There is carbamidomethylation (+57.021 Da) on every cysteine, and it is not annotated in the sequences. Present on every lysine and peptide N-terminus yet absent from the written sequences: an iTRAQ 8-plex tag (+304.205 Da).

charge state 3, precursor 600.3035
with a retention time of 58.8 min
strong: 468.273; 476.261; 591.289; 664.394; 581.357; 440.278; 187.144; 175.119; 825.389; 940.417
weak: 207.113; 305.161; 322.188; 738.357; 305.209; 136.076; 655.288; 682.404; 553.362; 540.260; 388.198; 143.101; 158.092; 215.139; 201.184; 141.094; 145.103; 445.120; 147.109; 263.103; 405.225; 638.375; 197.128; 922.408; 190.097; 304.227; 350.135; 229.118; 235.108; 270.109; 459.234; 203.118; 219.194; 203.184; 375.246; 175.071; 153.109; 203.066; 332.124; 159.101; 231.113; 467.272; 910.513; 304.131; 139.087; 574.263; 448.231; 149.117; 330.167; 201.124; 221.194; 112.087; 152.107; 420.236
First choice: YLTLDSFDAM(+15.99)FR, 99%
PTMs: oxidation on M10
Elemental formula: C75[13C]7H123N18[15N]O24S
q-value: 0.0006
Order not shown by the fragments: L4-D5, S6-F7
Peak assignments:
175.119 y1
322.188 y2
235.108 y3++
540.260 y4
655.288 y5
468.273 b1
581.357 b2
682.404 b3
910.513 b5
158.092 y1-NH3
305.161 y2-NH3
405.225 y3-CH4SO
203.118 y3-CH4SO++
476.261 y4-CH4SO
591.289 y5-CH4SO
738.357 y6-CH4SO
825.389 y7-CH4SO
940.417 y8-CH4SO
664.394 b3-H2O
440.278 a1
553.362 a2
175.071 internal-DS-CO
187.144 internal-LT-CO
197.128 internal-LT-H2O
201.124 internal-LD-CO
203.066 internal-DS
215.139 internal-LT
229.118 internal-LD
263.103 internal-FD
330.167 internal-TLD
332.124 internal-DSF-H2O
350.135 internal-DSF
112.087 R-NH3 immonium
136.076 Y immonium
305.209 tag ion

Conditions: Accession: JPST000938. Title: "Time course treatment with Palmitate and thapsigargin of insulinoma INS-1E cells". The specimen is from Rattus rattus. Recorded for this sample: material: INS-1E insulinoma cells; strain: INS-1E. enzyme=trypsin. Recorded with HCD fragmentation (instrument: LTQ Orbitrap Velos).